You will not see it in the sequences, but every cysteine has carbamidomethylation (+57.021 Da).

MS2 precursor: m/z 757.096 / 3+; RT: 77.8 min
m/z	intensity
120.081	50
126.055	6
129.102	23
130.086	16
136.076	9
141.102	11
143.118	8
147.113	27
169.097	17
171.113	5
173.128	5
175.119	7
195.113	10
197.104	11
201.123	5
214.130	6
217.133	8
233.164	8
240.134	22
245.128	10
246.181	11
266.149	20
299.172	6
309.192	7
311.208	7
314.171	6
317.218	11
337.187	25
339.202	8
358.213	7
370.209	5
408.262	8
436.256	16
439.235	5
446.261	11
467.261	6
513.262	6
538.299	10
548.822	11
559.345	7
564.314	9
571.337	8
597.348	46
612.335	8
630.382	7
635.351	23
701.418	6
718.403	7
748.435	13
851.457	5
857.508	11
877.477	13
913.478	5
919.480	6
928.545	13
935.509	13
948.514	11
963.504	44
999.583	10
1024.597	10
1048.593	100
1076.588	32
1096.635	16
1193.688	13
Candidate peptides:
1) GRPFLFSTGLPPAAVGAAIEAVK (confidence 99%)
Modifications: none | Chemical formula: C106H169N27O28 | Monoisotopic mass: 2268.2630 Da | Share of listed intensity explained: 78% | From protein: 8-amino-7-oxononanoate synthase (TDE_2194, Q73KM3) | Residues: 266-288 | Taxon: Treponema denticola | Precursor neutral mass: 2268.266 Da | Stretches of unproven order: G1-R2, P3-L5, S7-G9, V15-G16
Fragment matches:
120.081	50	imm F
126.055	6	none
129.102	23	y1-H2O
130.086	16	y1-NH3
136.076	9	none
141.102	11	int(PA-CO)
143.118	8	int(GL-CO)
147.113	27	y1
169.097	17	int(PA)
171.113	5	int(GL)
173.128	5	none
175.119	7	none
195.113	10	int(PP)
197.104	11	b2-NH3
201.123	5	none
214.130	6	b2
217.133	8	int(PF-CO)
233.164	8	none
240.134	22	int(PAA)
245.128	10	int(PF)
246.181	11	y2
266.149	20	int(PPA)
299.172	6	int(AAVG)
309.192	7	none
311.208	7	none
314.171	6	int(AIE)
317.218	11	y3
337.187	25	int(PPAA)
339.202	8	int(PAAV)
358.213	7	int(PFL)
370.209	5	none
408.262	8	none
436.256	16	int(PPAAV)
439.235	5	none
446.261	11	y4
467.261	6	int(PAAVGA)
513.262	6	none
538.299	10	none
548.822	11	y12++
559.345	7	y5
564.314	9	none
571.337	8	b5
597.348	46	y13++
612.335	8	none
630.382	7	y6
635.351	23	none
701.418	6	y7
718.403	7	b6
748.435	13	none
851.457	5	none
857.508	11	y9
877.477	13	none
913.478	5	none
919.480	6	none
928.545	13	y10
935.509	13	a9
948.514	11	none
963.504	44	b9
999.583	10	y11
1024.597	10	none
1048.593	100	a10
1076.588	32	b10
1096.635	16	y12
1193.688	13	y13

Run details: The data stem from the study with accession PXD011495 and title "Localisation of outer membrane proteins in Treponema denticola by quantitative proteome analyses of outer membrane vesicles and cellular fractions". The sample comes from Treponema denticola ATCC 35405. Experimental condition: strain: ATCC 35405. Proteins were proteolysed with trypsin. Instrument of acquisition: Q Exactive.